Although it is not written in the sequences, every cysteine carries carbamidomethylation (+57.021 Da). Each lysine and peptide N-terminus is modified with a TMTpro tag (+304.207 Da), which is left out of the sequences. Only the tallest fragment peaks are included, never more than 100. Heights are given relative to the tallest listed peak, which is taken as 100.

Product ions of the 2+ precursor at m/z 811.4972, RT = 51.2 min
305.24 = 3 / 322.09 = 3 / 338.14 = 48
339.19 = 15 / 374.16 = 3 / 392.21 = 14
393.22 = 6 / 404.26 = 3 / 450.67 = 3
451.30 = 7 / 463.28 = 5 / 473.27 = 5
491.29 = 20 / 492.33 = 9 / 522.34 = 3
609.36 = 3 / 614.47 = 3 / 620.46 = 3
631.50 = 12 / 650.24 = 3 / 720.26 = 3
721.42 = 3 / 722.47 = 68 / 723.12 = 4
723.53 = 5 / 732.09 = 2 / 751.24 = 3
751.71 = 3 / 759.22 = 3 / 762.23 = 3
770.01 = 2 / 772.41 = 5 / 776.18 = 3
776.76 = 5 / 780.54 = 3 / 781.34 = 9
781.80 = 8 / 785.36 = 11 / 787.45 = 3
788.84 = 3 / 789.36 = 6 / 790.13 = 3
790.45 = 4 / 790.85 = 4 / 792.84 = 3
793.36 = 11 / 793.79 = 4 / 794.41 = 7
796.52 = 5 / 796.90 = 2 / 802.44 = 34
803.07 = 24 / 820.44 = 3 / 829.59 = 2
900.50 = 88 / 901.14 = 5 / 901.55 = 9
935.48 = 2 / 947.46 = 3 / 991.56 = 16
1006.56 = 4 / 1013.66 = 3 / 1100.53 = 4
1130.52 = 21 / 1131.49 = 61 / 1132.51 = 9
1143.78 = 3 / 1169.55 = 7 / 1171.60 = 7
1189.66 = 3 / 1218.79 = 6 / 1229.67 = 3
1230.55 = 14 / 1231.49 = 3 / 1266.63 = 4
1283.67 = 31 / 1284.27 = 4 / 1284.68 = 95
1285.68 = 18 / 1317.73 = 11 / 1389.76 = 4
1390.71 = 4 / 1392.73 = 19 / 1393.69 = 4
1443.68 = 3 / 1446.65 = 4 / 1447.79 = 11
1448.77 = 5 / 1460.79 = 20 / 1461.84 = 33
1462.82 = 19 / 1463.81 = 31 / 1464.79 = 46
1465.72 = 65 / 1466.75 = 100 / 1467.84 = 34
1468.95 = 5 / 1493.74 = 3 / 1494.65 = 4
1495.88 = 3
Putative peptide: VARPGDLSAK
Chance of being right: 0.99
Not ruled out: none found
Elemental formula: C59[13C]14H126N16[15N]4O20
Precursor mass error: -0.6 ppm
Matched intensity: 23%
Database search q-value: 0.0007
Protein: Glutathione hydrolase proenzyme (KY5_6696, A0A291QJS0)
Annotated peaks:
- y1, 451.30
- y2, 522.34
- y3, 609.36
- y4, 722.47
- y7, 991.56
- y9, 1218.79
- b1, 404.26
- b3, 631.50
- b5, 785.36
- b6, 900.50
- b7, 1013.66
- b8, 1100.53
- b9, 1171.60
- y5-NH3, 820.44
- y8-NH3, 1130.52
- b3-NH3, 614.47
- parent-H2O++, 802.44

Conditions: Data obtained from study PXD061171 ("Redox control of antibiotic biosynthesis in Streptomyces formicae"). The sample analysed here came from Streptomyces formicae. The sample: material: whole-cell biomass; medium: SFM agar; time: 5 days growth. Proteins were cut into peptides with trypsin. Note that the data were acquired on Orbitrap Eclipse with CID fragmentation. Fragment masses are of low resolution, good to about 0.5 m/z.